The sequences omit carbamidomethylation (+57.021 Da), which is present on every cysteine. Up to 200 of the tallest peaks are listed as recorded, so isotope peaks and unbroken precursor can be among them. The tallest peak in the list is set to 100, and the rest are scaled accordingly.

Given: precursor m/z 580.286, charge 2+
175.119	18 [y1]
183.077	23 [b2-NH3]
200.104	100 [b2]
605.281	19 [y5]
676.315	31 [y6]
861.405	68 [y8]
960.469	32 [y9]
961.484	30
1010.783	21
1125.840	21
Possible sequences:
#1 AQVNAACQAAR (prob. 0.99)
Molecular formula: C45H78N18O16S | Backbone bonds with an ion: 5 of 10 | Measured neutral mass: 1158.557 Da

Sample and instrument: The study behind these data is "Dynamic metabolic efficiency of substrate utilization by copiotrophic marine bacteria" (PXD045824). The study covers Alteromonas macleodii and Ruegeria pomeroyi DSS-3. The sample: strain: DSS-3; material: cells; medium: acetate. The digest was prepared with trypsin. MS instrument: Orbitrap Fusion.